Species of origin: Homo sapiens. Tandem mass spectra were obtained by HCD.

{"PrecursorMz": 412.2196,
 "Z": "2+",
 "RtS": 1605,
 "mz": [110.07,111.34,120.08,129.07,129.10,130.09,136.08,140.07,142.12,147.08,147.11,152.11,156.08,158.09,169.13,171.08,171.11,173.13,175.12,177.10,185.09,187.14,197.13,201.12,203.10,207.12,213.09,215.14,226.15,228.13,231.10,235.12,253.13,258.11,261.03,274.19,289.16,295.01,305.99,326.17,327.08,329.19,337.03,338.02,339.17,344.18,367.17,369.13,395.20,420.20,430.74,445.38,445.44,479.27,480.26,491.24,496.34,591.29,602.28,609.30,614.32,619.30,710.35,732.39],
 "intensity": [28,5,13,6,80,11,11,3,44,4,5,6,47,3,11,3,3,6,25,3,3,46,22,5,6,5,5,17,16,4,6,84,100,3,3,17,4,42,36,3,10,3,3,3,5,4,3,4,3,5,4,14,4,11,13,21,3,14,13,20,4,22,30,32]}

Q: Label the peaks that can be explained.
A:
m/z 156.08: y1
m/z 253.13: y2
m/z 367.17: y3
m/z 480.26: y4
m/z 609.30: y5
m/z 710.35: y6
m/z 215.14: b2
m/z 344.18: b3
m/z 235.12: y2-H2O
m/z 591.29: y5-H2O
m/z 197.13: b2-H2O
m/z 326.17: b3-H2O
m/z 187.14: a2
m/z 110.07: immonium H

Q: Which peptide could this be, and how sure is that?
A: ITELNPH
Confidence: near certain

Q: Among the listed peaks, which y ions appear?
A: y1, y2, y3, y4, y5 and y6.